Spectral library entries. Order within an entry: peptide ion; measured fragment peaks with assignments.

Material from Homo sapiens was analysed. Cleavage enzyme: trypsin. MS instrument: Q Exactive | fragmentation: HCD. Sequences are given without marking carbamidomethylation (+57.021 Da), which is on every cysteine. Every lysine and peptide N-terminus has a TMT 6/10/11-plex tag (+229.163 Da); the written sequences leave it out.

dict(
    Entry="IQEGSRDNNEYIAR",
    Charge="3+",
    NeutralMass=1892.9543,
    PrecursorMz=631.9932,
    peaks=[
    (175.119,100,"y1"),
    (868.922,85),
    (230.170,76,"tag ion"),
    (686.835,66,"b10^2"),
    (522.303,43,"y4"),
    (768.364,39,"b11^2"),
    (343.254,39,"b1"),
    (248.181,39),
    (136.076,37,"imm. Y"),
    (647.810,35,"y11^2"),
    (471.313,34,"b2"),
    (879.430,33,"y7"),
    (246.156,31,"y2"),
    (158.093,26,"y1-NH3"),
    (229.129,26,"y2-NH3"),
    (376.276,26),
    (994.458,25,"y8"),
    (626.318,24,"p-NH3^3"),
    (508.271,24,"b7^2"),
    (622.315,23,"b9^2"),
    (860.426,23,"b13^2"),
    (672.838,22),
    (776.859,22),
    (868.420,13),
    (359.240,13,"y3"),
    (824.914,13,"b12^2"),
    (744.413,13,"b5"),
    (315.259,13,"a1"),
    (657.375,12,"b4"),
    (600.355,12,"b3"),
    (558.341,12),
    (572.359,11,"a3"),
    (861.414,11,"y7-H2O"),
    (859.911,11),
    (977.437,10,"y8-NH3"),
    (776.358,10,"y13^2"),
    (748.356,10,"y6-NH3"),
    (1699.525,10),
    (459.763,9),
    (651.346,9,"y5"),
    (620.641,9),
    (565.798,8),
    (872.407,8),
    (945.233,7),
    (384.891,7),
    (902.050,7),
    (1198.504,7),
    (754.875,7),
    (704.336,7),
    (700.291,7),
    (173.149,7),
    (133.043,6),
    (504.636,6),
    (495.802,6),
    (241.081,6),
    (459.882,6),
    (613.807,6,"b9-NH3^2"),
    (279.427,6),
    (188.160,6),
    (241.344,5),
    (171.077,4),
    (197.814,4),
    (180.377,4),
    (124.922,3)
]
)
Conf.: 99%

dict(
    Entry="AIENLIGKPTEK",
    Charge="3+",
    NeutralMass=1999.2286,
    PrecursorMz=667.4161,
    peaks=[
    (230.170,100,"tag ion"),
    (703.420,60,"y4"),
    (649.415,31,"b8^2"),
    (657.376,31,"b4"),
    (376.275,27,"y1"),
    (923.562,26),
    (922.058,26),
    (770.461,24,"b5"),
    (301.208,24,"b1"),
    (359.028,24),
    (248.181,22),
    (543.334,17,"b3"),
    (974.506,16),
    (921.563,15),
    (414.291,14,"b2"),
    (883.545,14,"b6"),
    (473.329,13),
    (559.352,12,"y6^2"),
    (273.212,12,"a1"),
    (742.471,11,"a5"),
    (1117.700,10,"y6"),
    (635.418,10),
    (615.896,9,"y7^2"),
    (505.318,8,"y2"),
    (957.589,8),
    (793.979,7,"y10^2"),
    (229.167,7),
    (940.568,6,"b7"),
    (188.160,6),
    (386.296,6,"a2"),
    (175.119,6),
    (1140.699,5),
    (313.244,5),
    (1178.582,5),
    (120.081,5),
    (914.556,5),
    (186.153,5),
    (530.841,5,"y5^2"),
    (960.568,5),
    (850.521,5,"y11^2"),
    (606.365,5,"y3"),
    (173.149,5),
    (913.550,5),
    (886.547,5),
    (239.094,4),
    (361.212,4),
    (167.055,4),
    (661.749,4),
    (1143.712,4),
    (415.288,3,"int. GK"),
    (886.044,3),
    (821.995,3),
    (1685.983,3),
    (312.167,3),
    (963.577,3),
    (729.458,3,"y9^2"),
    (285.009,3),
    (176.159,3),
    (1076.663,3),
    (487.307,2,"y2-H2O"),
    (702.421,2),
    (1139.711,2),
    (1073.658,2),
    (860.461,2)
]
)
Conf.: 99%